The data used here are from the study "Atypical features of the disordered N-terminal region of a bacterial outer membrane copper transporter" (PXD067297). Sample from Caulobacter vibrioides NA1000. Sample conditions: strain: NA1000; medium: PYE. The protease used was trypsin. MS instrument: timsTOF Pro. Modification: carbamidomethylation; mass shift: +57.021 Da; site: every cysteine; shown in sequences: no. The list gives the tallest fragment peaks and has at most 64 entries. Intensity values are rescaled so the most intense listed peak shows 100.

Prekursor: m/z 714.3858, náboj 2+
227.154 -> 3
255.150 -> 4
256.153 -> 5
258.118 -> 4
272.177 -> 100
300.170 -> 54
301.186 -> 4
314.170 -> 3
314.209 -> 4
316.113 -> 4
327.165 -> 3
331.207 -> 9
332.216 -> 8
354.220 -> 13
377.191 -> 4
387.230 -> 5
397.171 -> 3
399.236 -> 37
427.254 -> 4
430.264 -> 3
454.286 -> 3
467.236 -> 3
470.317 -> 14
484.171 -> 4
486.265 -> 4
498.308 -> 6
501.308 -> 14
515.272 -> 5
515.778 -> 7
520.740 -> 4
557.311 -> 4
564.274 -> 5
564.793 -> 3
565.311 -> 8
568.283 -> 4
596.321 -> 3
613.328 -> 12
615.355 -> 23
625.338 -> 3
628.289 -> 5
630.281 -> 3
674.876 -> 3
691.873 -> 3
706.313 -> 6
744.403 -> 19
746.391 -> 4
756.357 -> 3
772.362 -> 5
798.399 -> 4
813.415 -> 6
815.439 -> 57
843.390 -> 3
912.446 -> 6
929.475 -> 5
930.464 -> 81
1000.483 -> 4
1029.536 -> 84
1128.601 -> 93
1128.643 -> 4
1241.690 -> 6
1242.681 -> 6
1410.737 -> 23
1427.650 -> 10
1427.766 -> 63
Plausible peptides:
- WIVVDAENAVVGR (99%)
Formula: C64H102N18O19
Calculated monoisotopic mass: 1426.7569 Da
Precursor error: +0.1 ppm
Matched intensity: 76%
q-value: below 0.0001
Organism: Caulobacter vibrioides
Precursor neutral mass: 1426.757 Da
Peak labels:
mz,ion
331.207,y3
501.308,y5
615.355,y6
744.403,y7
815.439,y8
930.464,y9
1029.536,y10
515.272,y10 2+
1128.601,y11
564.793,y11 2+
1241.690,y12
300.170,b2
399.236,b3
498.308,b4
613.328,b5
813.415,b7
798.399,y8-NH3
912.446,y9-H2O
272.177,a2
1427.766,precursor
314.170,VVD internal
316.113,DAE internal
427.254,IVVD internal